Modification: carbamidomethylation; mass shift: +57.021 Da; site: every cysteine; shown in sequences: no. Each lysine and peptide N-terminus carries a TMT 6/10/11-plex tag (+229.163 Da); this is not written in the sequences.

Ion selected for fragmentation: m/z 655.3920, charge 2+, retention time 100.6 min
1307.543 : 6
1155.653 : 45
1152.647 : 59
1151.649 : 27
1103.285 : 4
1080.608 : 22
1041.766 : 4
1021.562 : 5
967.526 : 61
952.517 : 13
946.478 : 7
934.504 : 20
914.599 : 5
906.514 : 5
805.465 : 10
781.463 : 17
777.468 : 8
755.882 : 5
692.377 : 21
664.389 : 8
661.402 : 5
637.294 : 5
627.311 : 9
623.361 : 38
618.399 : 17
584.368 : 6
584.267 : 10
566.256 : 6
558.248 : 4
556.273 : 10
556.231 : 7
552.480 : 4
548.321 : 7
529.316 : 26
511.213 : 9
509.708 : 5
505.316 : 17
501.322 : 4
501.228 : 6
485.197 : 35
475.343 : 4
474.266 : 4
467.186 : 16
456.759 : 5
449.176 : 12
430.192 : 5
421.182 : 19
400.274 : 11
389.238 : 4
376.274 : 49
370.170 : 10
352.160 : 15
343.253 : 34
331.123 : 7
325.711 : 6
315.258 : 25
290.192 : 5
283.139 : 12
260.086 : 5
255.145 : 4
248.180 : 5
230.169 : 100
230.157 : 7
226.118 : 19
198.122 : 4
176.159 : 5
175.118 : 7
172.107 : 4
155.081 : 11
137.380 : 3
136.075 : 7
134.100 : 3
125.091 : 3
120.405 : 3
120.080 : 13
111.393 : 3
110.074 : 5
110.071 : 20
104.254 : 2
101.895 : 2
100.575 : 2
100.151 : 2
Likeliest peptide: IGEYLEK
Estimated confidence: 99%
Lower-ranked matches: none found
Modifications: only the fixed ones
Elemental formula: C55[13C]8H102N10[15N]2O17
Matched intensity: 41%
Cleavages seen: 6 of 6
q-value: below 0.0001
Order taken from the database: none
Peak labels:
* 136.075 = Imm-Y
* 230.169 = intact tag
* 315.258 = a1
* 343.253 = b1
* 376.274 = y1
* 400.274 = b2
* 501.322 = a3
* 505.316 = y2
* 529.316 = b3
* 618.399 = y3
* 664.389 = a4
* 692.377 = b4
* 777.468 = a5
* 781.463 = y4
* 805.465 = b5
* 906.514 = a6
* 934.504 = b6
* 967.526 = y6

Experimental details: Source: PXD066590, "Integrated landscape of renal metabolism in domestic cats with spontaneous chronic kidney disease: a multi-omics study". Sample from Felis catus. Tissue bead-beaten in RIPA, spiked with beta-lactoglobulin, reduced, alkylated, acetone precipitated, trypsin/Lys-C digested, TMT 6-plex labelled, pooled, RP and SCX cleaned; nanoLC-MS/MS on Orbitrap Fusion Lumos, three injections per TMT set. Digestion of the proteins employed trypsin. The mass spectrometer was Orbitrap Fusion Lumos.